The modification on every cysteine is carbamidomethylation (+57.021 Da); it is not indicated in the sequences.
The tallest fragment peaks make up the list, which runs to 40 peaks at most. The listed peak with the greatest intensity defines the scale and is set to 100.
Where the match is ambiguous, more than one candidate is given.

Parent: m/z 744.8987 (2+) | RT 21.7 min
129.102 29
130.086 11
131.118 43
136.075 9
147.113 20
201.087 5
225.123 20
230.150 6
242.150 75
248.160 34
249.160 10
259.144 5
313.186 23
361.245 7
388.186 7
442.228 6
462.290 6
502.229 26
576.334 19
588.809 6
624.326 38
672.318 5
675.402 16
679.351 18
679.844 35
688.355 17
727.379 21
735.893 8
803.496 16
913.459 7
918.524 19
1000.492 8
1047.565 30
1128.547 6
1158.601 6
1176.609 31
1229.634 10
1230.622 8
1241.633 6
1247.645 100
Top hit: LQAEEDKVNTLTK (0.99)
Modified residues: none | Theoretical neutral mass: 1487.7831 Da | Precursor error: -0.2 ppm | Peptide ends: one end was not made by the enzyme | Order taken from the database: none
Peak assignments:
y1-H2O: 129.102
y1-NH3: 130.086
y1: 147.113
internal-AE: 201.087
b2-NH3: 225.123
y2-H2O: 230.150
b2: 242.150
y2: 248.160
b3: 313.186
y3: 361.245
b4: 442.228
y4: 462.290
y5: 576.334
y10²⁺: 588.809
y11²⁺: 624.326
y6: 675.402
y12-H2O²⁺: 679.351
y12-NH3²⁺: 679.844
y12²⁺: 688.355
precursor-H2O²⁺: 735.893
y7: 803.496
b8: 913.459
y8: 918.524
y9: 1047.565
b10: 1128.547
y10-H2O: 1158.601
y10: 1176.609
y11-H2O: 1229.634
y11-NH3: 1230.622
b11: 1241.633
y11: 1247.645

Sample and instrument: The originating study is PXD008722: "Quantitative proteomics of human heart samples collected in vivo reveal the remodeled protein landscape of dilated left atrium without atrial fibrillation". Biological source: Homo sapiens. Conditions of this sample: material: right atrium biopsy; clinical group: mitral valve regurgitation; fraction: 4. Protease: trypsin. Instrument = Q Exactive; fragmentation = HCD.